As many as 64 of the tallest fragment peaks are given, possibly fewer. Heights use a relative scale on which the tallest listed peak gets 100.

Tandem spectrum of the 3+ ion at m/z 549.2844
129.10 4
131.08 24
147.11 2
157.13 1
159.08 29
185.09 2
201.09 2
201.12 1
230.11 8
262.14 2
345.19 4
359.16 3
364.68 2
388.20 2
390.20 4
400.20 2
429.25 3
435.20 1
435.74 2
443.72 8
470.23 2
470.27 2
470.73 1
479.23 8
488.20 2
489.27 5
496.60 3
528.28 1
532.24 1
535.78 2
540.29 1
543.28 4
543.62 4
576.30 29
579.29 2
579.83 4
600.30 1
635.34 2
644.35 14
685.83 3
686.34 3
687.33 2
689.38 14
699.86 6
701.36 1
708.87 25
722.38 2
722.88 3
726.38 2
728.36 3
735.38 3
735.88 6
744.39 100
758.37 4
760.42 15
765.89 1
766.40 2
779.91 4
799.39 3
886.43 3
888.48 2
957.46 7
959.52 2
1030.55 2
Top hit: SAAEEKAAQALSVQDK (confidence 99%)
PTMs: none; Calculated monoisotopic mass: 1644.8319 Da; Observed mass: 1644.831 Da
Peak labels:
129.10,y1-H2O
131.08,a2
147.11,y1
159.08,b2
201.09,int. AE
201.12,int. LS
230.11,b3
262.14,y2
345.19,y6^2+
359.16,b4
390.20,y3
435.20,b9-NH3^2+
435.74,y8-H2O^2+
443.72,b9^2+
470.23,b10-H2O^2+
470.73,b10-NH3^2+
479.23,b10^2+
488.20,b5
489.27,y4
496.60,y14^3+
535.78,b11^2+
543.28,prec-H2O^3+
543.62,prec-H2O^3+ iso1
576.30,y5
579.29,b12^2+
579.83,y11^2+
635.34,y12-H2O^2+
644.35,y12^2+
687.33,b7
689.38,y6
699.86,y13-H2O^2+
708.87,y13^2+
735.38,y14-H2O^2+
735.88,y14-NH3^2+
744.39,y14^2+
758.37,b8
760.42,y7
779.91,y15^2+
886.43,b9
888.48,y8
957.46,b10
959.52,y9
1030.55,y10

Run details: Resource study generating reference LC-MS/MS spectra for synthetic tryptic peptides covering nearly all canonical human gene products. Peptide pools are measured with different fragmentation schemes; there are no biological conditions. Recorded for this sample: run type: standard. Fragmentation: HCD. The peptides are synthetic standards.